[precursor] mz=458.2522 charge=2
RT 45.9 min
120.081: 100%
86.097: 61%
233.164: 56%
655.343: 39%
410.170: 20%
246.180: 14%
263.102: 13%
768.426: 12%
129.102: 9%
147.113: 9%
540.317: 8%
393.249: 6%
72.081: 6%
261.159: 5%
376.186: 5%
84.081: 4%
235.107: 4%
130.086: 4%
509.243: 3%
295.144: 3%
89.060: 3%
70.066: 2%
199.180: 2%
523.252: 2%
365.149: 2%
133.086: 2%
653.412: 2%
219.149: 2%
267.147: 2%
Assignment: FIDFFVK [very high, 99%]
Modified residues: none
Formula: C48H66N8O10
Calculated monoisotopic mass: 914.4902 Da
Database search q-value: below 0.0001
Source protein: Alanine--tRNA ligase (NEZAVI_LOCUS494, A0A9P0DY89)
Residues: 10-16
Precursor neutral mass: 914.490 Da
Marked peaks: 147.113 [y1 +K], 246.180 [y2 +V], 393.249 [y3 +F], 540.317 [y4 +F], 655.343 [y5 +D], 768.426 [y6 +I], 261.159 [b2 +FI], 376.186 [b3 +D], 523.252 [b4 +F], 129.102 [y1-H2O], 130.086 [y1-NH3], 233.164 [a2], 235.107 [int(DF-CO)], 263.102 [int(DF)], 267.147 [int(FF-CO)], 295.144 [int(FF)], 410.170 [int(DFF)], 72.081 [immonium V], 84.081 [immonium K-NH3], 86.097 [immonium L/I], 120.081 [immonium F]

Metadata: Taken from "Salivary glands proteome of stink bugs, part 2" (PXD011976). Sample: Nezara viridula. Salivary gland proteomes of two phytophagous stink bugs, the invasive brown marmorated stink bug and the native southern green stink bug, were characterised by LC-MS/MS to compare salivary protein functions relevant to plant-insect interactions. This part of the dataset holds the southern green stink bug sample. Experimental condition: material: salivary glands; sex and stage: mature female; extract: soluble protein extract, trypsin digest. Enzyme used for proteolysis: trypsin. Source instrument: Q Exactive Plus.